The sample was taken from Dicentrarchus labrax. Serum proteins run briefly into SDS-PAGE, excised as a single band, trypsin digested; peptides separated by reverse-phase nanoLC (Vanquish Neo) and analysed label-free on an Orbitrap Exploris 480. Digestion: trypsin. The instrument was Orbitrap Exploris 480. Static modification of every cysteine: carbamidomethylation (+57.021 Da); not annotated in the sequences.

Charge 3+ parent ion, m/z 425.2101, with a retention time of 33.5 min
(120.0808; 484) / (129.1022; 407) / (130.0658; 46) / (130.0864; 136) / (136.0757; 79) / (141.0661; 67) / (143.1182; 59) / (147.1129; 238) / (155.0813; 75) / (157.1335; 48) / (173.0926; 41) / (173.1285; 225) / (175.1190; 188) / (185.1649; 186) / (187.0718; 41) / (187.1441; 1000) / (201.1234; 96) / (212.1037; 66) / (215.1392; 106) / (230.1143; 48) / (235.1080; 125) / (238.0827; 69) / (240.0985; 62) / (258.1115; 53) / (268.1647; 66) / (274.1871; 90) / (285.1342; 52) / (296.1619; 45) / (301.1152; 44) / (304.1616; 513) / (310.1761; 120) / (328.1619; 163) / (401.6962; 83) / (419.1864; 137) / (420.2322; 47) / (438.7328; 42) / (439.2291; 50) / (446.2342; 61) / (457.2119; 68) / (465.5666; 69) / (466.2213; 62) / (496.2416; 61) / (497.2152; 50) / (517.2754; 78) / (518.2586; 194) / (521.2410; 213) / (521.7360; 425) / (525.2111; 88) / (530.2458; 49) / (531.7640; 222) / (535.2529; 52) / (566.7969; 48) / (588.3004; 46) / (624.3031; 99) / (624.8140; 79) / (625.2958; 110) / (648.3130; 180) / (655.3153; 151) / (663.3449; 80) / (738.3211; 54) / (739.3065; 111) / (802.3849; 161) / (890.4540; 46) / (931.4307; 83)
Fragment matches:
y1: 175.1190
y2: 304.1616
y3: 419.1864
y4: 518.2586
y5: 655.3153
y5(2+): 328.1619
y6: 802.3849
y6(2+): 401.6962
y7: 931.4307
y7(2+): 466.2213
y8(2+): 530.2458
b2: 215.1392
y7-H2O(2+): 457.2119
y8-H2O(2+): 521.2410
y8-NH3(2+): 521.7360
a2: 187.1441
int FH: 285.1342
imm. F: 120.0808
Possible peptides:
1. TLQEFHVDER (0.99)
Modifications: none; Monoisotopic mass: 1272.6099 Da; Mass error: -1.1 ppm; Explained intensity: 50%; Cleavages seen: 8 of 9; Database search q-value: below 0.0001; Taxon: Dicentrarchus labrax; Precursor neutral mass: 1272.608 Da; Residues whose order the peaks leave open: T1-L2